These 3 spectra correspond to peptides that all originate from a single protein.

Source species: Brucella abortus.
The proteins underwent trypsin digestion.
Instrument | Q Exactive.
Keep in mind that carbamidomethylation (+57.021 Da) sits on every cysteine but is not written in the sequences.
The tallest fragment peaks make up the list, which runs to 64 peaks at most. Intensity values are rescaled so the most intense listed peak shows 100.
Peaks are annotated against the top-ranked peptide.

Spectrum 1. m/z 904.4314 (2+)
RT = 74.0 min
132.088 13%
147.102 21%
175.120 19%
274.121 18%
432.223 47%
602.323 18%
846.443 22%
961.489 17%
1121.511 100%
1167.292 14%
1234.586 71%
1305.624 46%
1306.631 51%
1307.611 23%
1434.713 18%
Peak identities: 175.120: y1+, 274.121: b3+, 432.223: y4+, 602.323: y6+, 846.443: y8+, 961.489: y9+, 1121.511: y10+, 1234.586: y11+, 1305.624: y12+, 1306.631: y12+ isotope
Putative IDs:
- AAMTQALCDMLGIAADR, probability 99%

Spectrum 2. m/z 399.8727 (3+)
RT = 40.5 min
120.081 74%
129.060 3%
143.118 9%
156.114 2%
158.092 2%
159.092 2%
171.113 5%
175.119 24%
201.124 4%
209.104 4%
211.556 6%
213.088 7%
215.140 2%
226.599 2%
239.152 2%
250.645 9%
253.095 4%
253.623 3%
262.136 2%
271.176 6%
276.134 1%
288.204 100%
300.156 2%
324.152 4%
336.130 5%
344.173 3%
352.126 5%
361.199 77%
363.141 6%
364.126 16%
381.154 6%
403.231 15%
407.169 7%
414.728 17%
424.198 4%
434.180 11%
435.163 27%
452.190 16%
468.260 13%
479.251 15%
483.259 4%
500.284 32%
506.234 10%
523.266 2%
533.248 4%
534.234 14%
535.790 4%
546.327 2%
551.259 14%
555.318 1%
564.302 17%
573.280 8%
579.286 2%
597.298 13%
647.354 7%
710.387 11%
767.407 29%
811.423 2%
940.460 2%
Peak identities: 120.081: immonium F, 143.118: int AV-CO, 158.092: y1-NH3+, 171.113: int AV, 175.119: y1+, 209.104: int HA, 213.088: int PD, 226.599: b4++, 250.645: y4++, 253.095: int DH, 271.176: y2-NH3+, 276.134: b5++, 288.204: y2+, 363.141: b3-H2O+, 364.126: b3-NH3+, 381.154: b3+, 403.231: y3+, 424.198: a4+, 434.180: b4-H2O+, 435.163: b4-NH3+, 452.190: b4+, 483.259: y4-NH3+, 500.284: y4+, 523.266: a5+, 533.248: b5-H2O+, 534.234: b5-NH3+, 551.259: b5+, 647.354: y5+
Putative IDs:
- QDHAVFPDIR, probability 99%

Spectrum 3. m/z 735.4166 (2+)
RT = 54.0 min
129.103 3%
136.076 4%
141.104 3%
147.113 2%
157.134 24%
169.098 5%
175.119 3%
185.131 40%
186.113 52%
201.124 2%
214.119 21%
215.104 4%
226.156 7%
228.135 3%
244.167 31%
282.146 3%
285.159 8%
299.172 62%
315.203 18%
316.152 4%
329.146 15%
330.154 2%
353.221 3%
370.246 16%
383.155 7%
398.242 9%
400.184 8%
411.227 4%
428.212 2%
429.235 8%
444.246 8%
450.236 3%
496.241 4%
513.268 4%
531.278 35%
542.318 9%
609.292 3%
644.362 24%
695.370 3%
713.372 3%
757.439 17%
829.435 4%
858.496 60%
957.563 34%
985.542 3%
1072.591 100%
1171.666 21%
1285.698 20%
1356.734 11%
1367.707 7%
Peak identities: 129.103: y1-H2O+, 141.104: int AP-CO, 147.113: y1+, 157.134: a2+, 169.098: int AP, 185.131: b2+, 201.124: int VT, 214.119: int NV, 215.104: int VD, 226.156: y2-H2O+, 244.167: y2+, 282.146: b3-NH3+, 285.159: int ANV, 299.172: b3+, 315.203: y3+, 316.152: int DVT, 329.146: int NVD, 370.246: a4+, 398.242: b4+, 400.184: int ANVD, 428.212: int NVDV, 429.235: int DVTL, 444.246: y4+, 496.241: b5-NH3+, 513.268: b5+, 531.278: y5+, 644.362: y6+, 695.370: b7-H2O+, 757.439: y7+, 858.496: y8+, 957.563: y9+, 1072.591: y10+, 1171.666: y11+, 1285.698: y12+, 1356.734: y13+
Putative IDs:
- IANVDVTLISEAPK, probability 99%

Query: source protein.
Bifunctional enzyme IspD/IspF (ispDF, Q57D18).

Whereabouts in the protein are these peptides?
QDHAVFPDIR (221-230), IANVDVTLISEAPK (319-332), AAMTQALCDMLGIAADR (338-354).

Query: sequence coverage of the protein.
11% (41 of 390 residues).